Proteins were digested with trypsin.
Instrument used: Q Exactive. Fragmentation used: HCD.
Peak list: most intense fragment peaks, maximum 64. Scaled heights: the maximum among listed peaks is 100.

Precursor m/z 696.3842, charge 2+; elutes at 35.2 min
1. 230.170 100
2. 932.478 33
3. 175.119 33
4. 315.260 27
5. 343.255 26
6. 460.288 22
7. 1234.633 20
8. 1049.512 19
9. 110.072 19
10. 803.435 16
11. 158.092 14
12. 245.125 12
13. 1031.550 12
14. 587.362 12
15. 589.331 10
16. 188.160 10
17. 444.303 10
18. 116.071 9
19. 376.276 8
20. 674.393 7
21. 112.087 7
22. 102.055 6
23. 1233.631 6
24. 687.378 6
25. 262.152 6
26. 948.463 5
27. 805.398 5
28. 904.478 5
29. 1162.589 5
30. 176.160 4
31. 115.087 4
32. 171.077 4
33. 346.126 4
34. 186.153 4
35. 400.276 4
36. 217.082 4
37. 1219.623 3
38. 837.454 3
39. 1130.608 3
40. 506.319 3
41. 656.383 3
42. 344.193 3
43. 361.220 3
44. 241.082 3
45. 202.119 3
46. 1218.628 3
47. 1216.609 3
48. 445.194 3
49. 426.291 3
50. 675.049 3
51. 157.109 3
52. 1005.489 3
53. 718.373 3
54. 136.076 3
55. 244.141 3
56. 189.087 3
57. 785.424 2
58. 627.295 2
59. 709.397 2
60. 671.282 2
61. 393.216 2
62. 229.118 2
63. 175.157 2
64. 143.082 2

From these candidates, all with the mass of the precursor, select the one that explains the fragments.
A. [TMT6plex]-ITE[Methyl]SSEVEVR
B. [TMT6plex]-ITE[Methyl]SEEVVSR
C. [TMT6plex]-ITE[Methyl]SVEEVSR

The answer is B. The b and y ion matches total 9 for A, 17 for B and 13 for C.

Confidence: very likely, 90%
Interpreted peaks:
| m/z | ion |
|---|---|
| 102.055 | immonium E |
| 112.087 | immonium R-NH3 |
| 157.109 | y1-H2O |
| 158.092 | y1-NH3 |
| 175.119 | y1 |
| 189.087 | int SE-CO |
| 217.082 | int SE |
| 229.118 | int EV |
| 230.170 | intact tag |
| 244.141 | y2-H2O |
| 245.125 | y2-NH3 |
| 262.152 | y2 |
| 315.260 | a1 |
| 343.255 | b1 |
| 344.193 | y3-NH3 |
| 346.126 | int SEE |
| 361.220 | y3 |
| 426.291 | b2-H2O |
| 444.303 | b2 |
| 445.194 | int SEEV |
| 460.288 | y4 |
| 587.362 | b3 |
| 589.331 | y5 |
| 656.383 | b4-H2O |
| 674.393 | b4 |
| 687.378 | precursor-H2O^2+ |
| 718.373 | y6 |
| 785.424 | b5-H2O |
| 803.435 | b5 |
| 805.398 | y7 |
| 904.478 | a6 |
| 932.478 | b6 |
| 948.463 | y8 |
| 1031.550 | b7 |
| 1049.512 | y9 |
| 1130.608 | b8 |